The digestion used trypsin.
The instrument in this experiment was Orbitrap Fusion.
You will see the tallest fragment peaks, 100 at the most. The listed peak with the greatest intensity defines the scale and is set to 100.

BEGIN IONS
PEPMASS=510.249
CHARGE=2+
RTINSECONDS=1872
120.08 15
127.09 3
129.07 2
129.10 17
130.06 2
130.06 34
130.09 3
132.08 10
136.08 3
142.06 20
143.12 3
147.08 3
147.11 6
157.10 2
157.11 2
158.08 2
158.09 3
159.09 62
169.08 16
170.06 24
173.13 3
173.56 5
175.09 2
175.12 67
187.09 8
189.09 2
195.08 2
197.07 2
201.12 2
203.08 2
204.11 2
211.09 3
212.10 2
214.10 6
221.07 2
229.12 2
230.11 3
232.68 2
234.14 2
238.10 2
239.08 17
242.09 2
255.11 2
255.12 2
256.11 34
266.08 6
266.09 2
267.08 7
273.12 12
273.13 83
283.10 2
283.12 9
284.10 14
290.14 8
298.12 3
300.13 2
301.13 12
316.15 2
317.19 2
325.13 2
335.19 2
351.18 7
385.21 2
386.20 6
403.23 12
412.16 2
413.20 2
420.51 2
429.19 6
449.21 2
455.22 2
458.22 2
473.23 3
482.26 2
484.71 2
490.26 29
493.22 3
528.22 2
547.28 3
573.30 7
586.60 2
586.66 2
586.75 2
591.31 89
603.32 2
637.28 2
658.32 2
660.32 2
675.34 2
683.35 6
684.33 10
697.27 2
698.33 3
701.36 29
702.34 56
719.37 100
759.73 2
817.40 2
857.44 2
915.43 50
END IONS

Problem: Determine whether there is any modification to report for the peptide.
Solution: No, none.

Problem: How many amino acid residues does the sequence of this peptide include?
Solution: A total of 8 residues.

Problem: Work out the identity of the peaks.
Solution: 175.12 (y1); 290.14 (y2); 403.23 (y3); 490.26 (y4); 591.31 (y5); 719.37 (y6); 301.13 (b2); 429.19 (b3); 157.11 (y1-H2O); 158.09 (y1-NH3); 273.12 (y2-NH3); 386.20 (y3-NH3); 473.23 (y4-NH3); 573.30 (y5-H2O); 701.36 (y6-H2O); 702.34 (y6-NH3); 351.18 (y6-H2O++); 283.12 (b2-H2O); 284.10 (b2-NH3); 412.16 (b3-NH3); 273.13 (a2); 173.13 (internal SL-CO); 189.09 (internal TS); 201.12 (internal SL); 212.10 (internal QT-H2O); 229.12 (internal LD); 230.11 (internal QT); 316.15 (internal SLD); 159.09 (Imm-W)

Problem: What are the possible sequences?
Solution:
  NWQTSLDR | 99%

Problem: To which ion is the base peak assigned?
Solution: The ion at m/z 719.37 is y6, corresponding to the last 6 residues (QTSLDR), charge 1+.